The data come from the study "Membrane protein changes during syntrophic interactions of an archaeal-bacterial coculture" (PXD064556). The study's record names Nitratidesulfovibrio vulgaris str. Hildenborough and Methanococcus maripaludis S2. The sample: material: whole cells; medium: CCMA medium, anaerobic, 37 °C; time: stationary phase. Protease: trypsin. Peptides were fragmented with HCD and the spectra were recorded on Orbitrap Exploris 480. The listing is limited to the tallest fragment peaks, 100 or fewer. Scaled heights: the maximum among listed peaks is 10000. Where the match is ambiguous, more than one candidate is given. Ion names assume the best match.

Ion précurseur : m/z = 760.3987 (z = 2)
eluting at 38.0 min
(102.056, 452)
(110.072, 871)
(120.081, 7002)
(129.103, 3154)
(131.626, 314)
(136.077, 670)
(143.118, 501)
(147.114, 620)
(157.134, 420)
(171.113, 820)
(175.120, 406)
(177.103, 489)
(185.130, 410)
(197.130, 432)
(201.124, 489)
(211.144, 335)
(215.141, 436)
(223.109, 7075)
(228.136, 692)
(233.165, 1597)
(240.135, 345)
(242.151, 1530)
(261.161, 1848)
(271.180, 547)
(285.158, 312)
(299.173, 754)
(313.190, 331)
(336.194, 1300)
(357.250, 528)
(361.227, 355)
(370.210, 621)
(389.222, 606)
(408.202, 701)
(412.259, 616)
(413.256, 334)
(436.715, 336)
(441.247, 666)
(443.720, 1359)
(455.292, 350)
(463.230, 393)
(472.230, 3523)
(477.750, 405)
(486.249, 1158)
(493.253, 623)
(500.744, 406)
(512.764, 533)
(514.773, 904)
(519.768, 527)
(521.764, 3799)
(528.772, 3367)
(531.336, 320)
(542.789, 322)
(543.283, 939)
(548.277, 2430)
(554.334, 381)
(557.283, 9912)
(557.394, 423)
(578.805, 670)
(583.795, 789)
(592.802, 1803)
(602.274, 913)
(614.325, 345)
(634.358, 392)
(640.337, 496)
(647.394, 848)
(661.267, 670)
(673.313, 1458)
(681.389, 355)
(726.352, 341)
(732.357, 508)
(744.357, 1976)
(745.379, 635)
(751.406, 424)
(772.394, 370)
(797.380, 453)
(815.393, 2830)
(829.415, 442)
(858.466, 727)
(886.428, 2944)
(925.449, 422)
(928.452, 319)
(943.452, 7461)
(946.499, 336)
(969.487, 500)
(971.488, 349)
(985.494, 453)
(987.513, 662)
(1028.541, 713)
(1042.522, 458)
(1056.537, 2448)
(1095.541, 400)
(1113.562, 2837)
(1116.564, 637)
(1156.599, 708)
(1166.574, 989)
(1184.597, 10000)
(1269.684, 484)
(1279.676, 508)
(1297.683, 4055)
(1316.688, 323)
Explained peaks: 223.11 [y2 +FG], 336.19 [y3 +L], 634.36 [y7], 673.31 [b7], 744.36 [b8 +A], 815.39 [b9 +A], 408.20 [b9 2+], 886.43 [b10 +A], 443.72 [b10 2+], 943.45 [b11 +G], 472.23 [b11 2+], 1056.54 [b12 +L], 528.77 [b12 2+], 1113.56 [b13 +G], 557.28 [b13 2+], 1184.60 [b14 +A], 592.80 [b14 2+], 1297.68 [b15 +L], 389.22 [y4-H2O], 240.14 [b2-H2O], 726.35 [b8-H2O], 797.38 [b9-H2O], 925.45 [b11-H2O], 519.77 [b12-H2O 2+], 1095.54 [b13-H2O], 548.28 [b13-H2O 2+], 583.80 [b14-H2O 2+], 1279.68 [b15-H2O], 640.34 [b15-H2O 2+], 1028.54 [a12], 1156.60 [a14], 1269.68 [a15], 143.12 [internal-GL-CO], 157.13 [internal-AL-CO], 171.11 [internal-GL], 185.13 [internal-AL], 228.14 [internal-GLG], 233.17 [internal-LF-CO], 242.15 [internal-AGL], 261.16 [internal-LF], 285.16 [internal-AAAA], 299.17 [internal-AGLG], 313.19 [internal-AAGL], 102.06 [imm. E], 120.08 [imm. F]
Likeliest peptide: KEDTGAAAAAGLGALFG, 99%
Modified residues: none; Molecular formula: C66H106N18O23; Theoretical neutral mass: 1518.7678 Da; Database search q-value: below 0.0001; Protein match: Large ribosomal subunit protein P1 (P1, Q6M0L2); Residues: 83-99; Species: Methanococcus maripaludis; Measured neutral mass: 1518.783 Da; Order not shown by the fragments: K1-A7, F16-G17